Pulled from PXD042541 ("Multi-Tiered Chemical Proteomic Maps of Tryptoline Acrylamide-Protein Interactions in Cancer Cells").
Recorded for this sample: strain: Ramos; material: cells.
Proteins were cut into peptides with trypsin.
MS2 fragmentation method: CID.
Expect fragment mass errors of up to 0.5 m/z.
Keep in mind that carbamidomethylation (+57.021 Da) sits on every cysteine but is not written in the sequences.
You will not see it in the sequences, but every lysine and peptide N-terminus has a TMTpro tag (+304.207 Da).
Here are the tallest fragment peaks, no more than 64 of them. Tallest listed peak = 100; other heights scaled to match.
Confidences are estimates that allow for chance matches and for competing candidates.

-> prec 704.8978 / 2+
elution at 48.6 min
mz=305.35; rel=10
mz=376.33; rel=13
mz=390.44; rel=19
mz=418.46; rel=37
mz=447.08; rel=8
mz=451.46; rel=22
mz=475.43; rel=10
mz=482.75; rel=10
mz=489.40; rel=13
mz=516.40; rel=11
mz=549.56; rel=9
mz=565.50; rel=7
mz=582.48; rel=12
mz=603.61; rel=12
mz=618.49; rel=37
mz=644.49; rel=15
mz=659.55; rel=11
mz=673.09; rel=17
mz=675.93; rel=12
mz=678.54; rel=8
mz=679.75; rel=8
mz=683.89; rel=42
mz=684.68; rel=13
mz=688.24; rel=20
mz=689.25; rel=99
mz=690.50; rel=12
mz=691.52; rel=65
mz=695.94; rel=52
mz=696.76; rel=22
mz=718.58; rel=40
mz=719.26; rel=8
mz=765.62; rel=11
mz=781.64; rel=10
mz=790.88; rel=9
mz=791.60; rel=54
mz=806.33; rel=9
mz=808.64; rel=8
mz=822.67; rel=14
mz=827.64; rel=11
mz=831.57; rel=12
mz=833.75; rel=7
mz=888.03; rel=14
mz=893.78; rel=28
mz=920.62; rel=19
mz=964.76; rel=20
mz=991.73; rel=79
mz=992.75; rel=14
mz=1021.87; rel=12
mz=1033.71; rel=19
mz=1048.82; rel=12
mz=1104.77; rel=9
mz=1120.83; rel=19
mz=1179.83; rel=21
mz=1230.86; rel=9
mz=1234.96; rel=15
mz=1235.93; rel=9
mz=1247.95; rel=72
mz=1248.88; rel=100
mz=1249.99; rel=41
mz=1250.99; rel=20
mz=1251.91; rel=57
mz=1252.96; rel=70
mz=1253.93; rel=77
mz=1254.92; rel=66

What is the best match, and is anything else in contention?
LAEFGAAGVNR [very high]

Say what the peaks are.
{"390.44": "a(1)", "418.46": "b(1)", "489.40": "b(2)", "516.40": "y(5)", "618.49": "b(3)", "644.49": "y(7)", "695.94": "p-H2O 2+", "765.62": "b(4)", "791.60": "y(8)", "822.67": "b(5)", "893.78": "b(6)", "920.62": "y(9)", "964.76": "b(7)", "991.73": "y(10)", "992.75": "y(10) 13C", "1021.87": "b(8)", "1120.83": "b(9)", "1234.96": "b(10)", "1235.93": "b(10) 13C"}

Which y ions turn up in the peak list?
y5, y7, y8, y9 and y10.

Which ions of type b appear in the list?
b1, b2, b3, b4, b5, b6, b7, b8, b9 and b10.